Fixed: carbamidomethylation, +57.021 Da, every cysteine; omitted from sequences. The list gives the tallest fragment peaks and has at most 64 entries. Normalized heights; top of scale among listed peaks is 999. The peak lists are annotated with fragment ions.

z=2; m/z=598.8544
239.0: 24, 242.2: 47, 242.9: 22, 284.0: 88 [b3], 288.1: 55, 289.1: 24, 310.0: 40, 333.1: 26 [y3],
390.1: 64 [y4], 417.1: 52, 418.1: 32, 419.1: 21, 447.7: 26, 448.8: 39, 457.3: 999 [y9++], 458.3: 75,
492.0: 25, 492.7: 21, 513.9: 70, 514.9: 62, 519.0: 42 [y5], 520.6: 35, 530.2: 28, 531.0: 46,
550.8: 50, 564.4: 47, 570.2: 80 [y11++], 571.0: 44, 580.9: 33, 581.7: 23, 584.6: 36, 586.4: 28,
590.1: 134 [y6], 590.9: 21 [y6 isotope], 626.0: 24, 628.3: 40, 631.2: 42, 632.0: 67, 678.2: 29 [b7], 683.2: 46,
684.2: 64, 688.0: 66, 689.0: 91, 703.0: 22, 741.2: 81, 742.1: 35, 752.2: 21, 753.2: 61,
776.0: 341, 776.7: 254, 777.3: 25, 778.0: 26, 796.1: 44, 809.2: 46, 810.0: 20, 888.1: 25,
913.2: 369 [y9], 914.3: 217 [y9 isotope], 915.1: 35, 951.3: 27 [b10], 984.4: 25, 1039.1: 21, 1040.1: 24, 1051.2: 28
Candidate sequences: {"GLIPLLAEGSAR": "high, 99%"}
Modifications: none
Elemental formula: C53H93N15O16
Monoisotopic mass: 1195.6925 Da
Precursor error: +1.5 ppm
Explained intensity: 45%
Cleavages seen: 7 of 11
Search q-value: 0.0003
Order taken from the database: P4-L6, A11-R12

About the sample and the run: The protease here was trypsin. Tandem mass spectra were obtained by CID. The fragment scans are low resolution (about ±0.5 m/z).